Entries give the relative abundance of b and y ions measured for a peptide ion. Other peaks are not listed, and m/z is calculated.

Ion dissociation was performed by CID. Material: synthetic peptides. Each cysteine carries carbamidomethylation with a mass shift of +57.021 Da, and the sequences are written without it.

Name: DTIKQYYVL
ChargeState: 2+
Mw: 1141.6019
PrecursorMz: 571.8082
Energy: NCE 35
mzs: [231.170, 330.166, 394.234, 456.727, 458.261, 506.261, 514.295, 557.297, 586.320, 749.383, 813.451, 912.446, 926.535, 1011.515]
intensities: [70, 10, 30, 330, 210, 999, 20, 10, 10, 90, 40, 420, 20, 160]
label: ["y2", "b3", "y3", "b7^2+", "b4", "b8^2+", "y8^2+", "y4", "b5", "b6", "y6", "b7", "y7", "b8"]

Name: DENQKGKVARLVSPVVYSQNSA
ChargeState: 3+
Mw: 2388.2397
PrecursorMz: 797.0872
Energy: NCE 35
mzs: [291.130, 419.188, 506.221, 563.802, 615.273, 620.344, 669.284, 672.295, 710.383, 713.394, 745.902, 761.920, 768.352, 811.455, 859.483, 860.989, 867.421, 887.994, 899.458, 942.521, 952.042, 964.473, 970.495, 986.037, 1050.066, 1051.505, 1107.087, 1137.614]
intensities: [20, 10, 70, 30, 10, 20, 310, 20, 30, 240, 30, 180, 420, 230, 10, 999, 20, 30, 30, 889, 20, 50, 10, 220, 490, 539, 160, 20]
label: ["y3", "y4", "y5", "b10^2+", "b5", "b11^2+", "y6", "b6", "y13^2+", "b13^2+", "y14^2+", "b14^2+", "y7", "b15^2+", "y16^2+", "b16^2+", "y8", "y17^2+", "b8", "b17^2+", "y18^2+", "y9", "b9", "b18^2+", "b19^2+", "y10", "b20^2+", "y21^2+"]

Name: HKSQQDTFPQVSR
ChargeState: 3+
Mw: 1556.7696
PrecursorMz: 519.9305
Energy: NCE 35
mzs: [175.119, 262.151, 266.161, 293.669, 305.159, 353.193, 361.219, 362.672, 367.203, 413.196, 481.252, 486.730, 489.278, 535.257, 586.331, 599.286, 609.310, 648.820, 692.336, 710.863, 724.337, 733.399, 825.385, 834.447, 949.474, 972.453]
intensities: [20, 30, 20, 360, 20, 10, 70, 150, 90, 110, 20, 320, 70, 20, 999, 20, 20, 30, 30, 20, 40, 140, 40, 100, 30, 130]
label: ["y1", "y2", "b2", "y5^2+", "b5^2+", "b3", "y3", "b6^2+", "y6^2+", "b7^2+", "b4", "b8^2+", "y4", "b9^2+", "y5", "b10^2+", "b5", "b11^2+", "b12^2+", "y12^2+", "b6", "y6", "b7", "y7", "y8", "b8"]

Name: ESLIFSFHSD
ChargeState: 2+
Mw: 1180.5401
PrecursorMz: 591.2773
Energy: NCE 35
mzs: [217.082, 221.077, 330.166, 358.136, 426.698, 443.250, 481.243, 483.240, 505.204, 524.759, 526.756, 677.350, 739.305, 852.389, 961.478, 965.473]
intensities: [30, 20, 70, 120, 80, 100, 20, 180, 110, 50, 30, 20, 999, 160, 20, 70]
label: ["b2", "y2", "b3", "y3", "y7^2+", "b4", "b8^2+", "y8^2+", "y4", "b9^2+", "y9^2+", "b6", "y6", "y7", "b8", "y8"]

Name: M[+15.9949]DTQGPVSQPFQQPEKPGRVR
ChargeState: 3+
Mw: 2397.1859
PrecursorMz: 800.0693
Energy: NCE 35
mzs: [263.070, 292.685, 356.732, 364.117, 469.780, 492.176, 533.809, 549.197, 584.363, 597.839, 646.250, 671.373, 712.458, 719.899, 745.319, 783.929, 827.445, 876.979, 907.923, 925.505, 954.016, 960.409, 1018.045, 1068.569, 1126.083, 1460.647]
intensities: [50, 20, 30, 20, 70, 20, 40, 30, 30, 30, 10, 20, 150, 330, 40, 80, 290, 30, 40, 579, 999, 20, 330, 230, 20, 10]
label: ["b2", "y5^2+", "y6^2+", "b3", "y8^2+", "b4", "y9^2+", "b5", "y5", "y10^2+", "b6", "y11^2+", "y6", "y12^2+", "b7", "y13^2+", "y14^2+", "y15^2+", "b16^2+", "y16^2+", "y17^2+", "b9", "y18^2+", "y19^2+", "y20^2+", "b13"]

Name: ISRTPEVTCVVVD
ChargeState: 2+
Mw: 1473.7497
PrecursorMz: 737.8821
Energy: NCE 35
mzs: [233.113, 332.182, 357.224, 431.250, 458.272, 522.761, 572.295, 591.281, 621.829, 637.824, 671.363, 681.340, 684.367, 692.328, 783.436, 884.484, 1017.492, 1044.514, 1118.540, 1143.583, 1242.651]
intensities: [30, 20, 10, 10, 30, 30, 290, 40, 999, 10, 879, 70, 50, 90, 150, 60, 50, 40, 10, 170, 180]
label: ["y2", "y3", "b3", "y4", "b4", "b9^2+", "b10^2+", "y5", "b11^2+", "y11^2+", "b12^2+", "y12^2+", "b6", "y6", "b7", "b8", "y9", "b9", "y10", "b10", "b11"]

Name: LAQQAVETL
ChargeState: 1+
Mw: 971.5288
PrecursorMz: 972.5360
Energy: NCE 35
mzs: [313.187, 441.246, 512.283, 611.351, 660.356, 740.394, 788.415, 841.441, 859.452]
intensities: [10, 40, 140, 390, 60, 559, 100, 999, 30]
label: ["b3", "b4", "b5", "b6", "y6", "b7", "y7", "b8", "y8"]

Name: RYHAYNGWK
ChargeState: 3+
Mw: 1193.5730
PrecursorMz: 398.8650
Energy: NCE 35
mzs: [147.113, 160.589, 229.119, 264.638, 320.172, 333.192, 334.164, 346.169, 369.682, 390.214, 403.191, 431.701, 438.212, 457.231, 504.257, 519.743, 524.741, 528.268, 667.320, 691.331, 738.357, 805.374, 862.395]
intensities: [110, 20, 549, 320, 190, 70, 60, 140, 290, 310, 60, 440, 110, 999, 689, 40, 220, 350, 470, 50, 310, 20, 130]
label: ["y1", "b2^2+", "b3^2+", "b4^2+", "b2", "y2", "y5^2+", "b5^2+", "y6^2+", "y3", "b6^2+", "b7^2+", "y7^2+", "b3", "y4", "y8^2+", "b8^2+", "b4", "y5", "b5", "y6", "b6", "b7"]